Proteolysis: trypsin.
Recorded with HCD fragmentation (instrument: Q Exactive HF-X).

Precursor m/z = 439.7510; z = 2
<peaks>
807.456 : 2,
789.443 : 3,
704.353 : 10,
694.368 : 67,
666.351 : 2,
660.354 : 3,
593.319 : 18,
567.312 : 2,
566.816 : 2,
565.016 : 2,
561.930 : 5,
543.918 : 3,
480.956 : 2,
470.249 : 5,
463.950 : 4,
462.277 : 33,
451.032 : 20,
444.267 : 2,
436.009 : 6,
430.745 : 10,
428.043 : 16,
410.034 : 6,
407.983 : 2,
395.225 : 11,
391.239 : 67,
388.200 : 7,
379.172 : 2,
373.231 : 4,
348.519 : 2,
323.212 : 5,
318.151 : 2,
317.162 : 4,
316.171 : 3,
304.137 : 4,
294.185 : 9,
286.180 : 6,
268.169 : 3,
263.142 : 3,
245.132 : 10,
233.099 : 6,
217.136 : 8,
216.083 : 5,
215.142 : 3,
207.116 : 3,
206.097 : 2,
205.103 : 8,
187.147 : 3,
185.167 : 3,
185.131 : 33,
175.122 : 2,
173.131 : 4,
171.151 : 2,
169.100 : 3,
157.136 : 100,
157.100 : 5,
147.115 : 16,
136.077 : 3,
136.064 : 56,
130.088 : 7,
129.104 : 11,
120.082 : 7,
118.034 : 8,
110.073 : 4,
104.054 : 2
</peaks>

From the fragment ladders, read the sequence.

Precursor m/z 439.7510 at 2+ works out to 877.487 Da neutral mass.

The y ladder begins at 19.018 (water plus a proton) and is read from the C-terminus:
y1 147.115: +128.097 = K
y2 294.185: +147.070 = F
y3 391.239: +97.054 = P
y4 462.277: +71.038 = A
y5 593.319: +131.042 = M
y6 694.368: +101.049 = T
y7 807.456: +113.088 = L/I
Final y -> MH+: 71.04 = A

From the N-terminus, the b series, with one proton (1.007) as its origin:
b2 185.131: +184.124 = tentatively A + L/I, order unknown
b3 286.180: +101.049 = T

So the match is ALTMAPFK, and its mass works out to 877.473 Da. The masses do not tell L from I, so that choice is not read from the ladders.

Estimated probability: 99%
Annotation:
- 147.115: y1
- 294.185: y2
- 391.239: y3
- 462.277: y4
- 593.319: y5
- 694.368: y6
- 807.456: y7
- 185.131: b2
- 286.180: b3
- 129.104: y1-H2O
- 130.088: y1-NH3
- 373.231: y3-H2O
- 444.267: y4-H2O
- 789.443: y7-H2O
- 395.225: y7-H2O++
- 268.169: b3-H2O
- 470.249: b5-H2O
- 157.136: a2
- 430.745: p-H2O++
- 169.100: internal-AP
- 187.147: internal-LT-CO
- 205.103: internal-TM-CO
- 215.142: internal-LT
- 217.136: internal-PF-CO
- 233.099: internal-TM
- 245.132: internal-PF
- 304.137: internal-TMA
- 316.171: internal-APF
- 104.054: imm(M)
- 120.082: imm(F)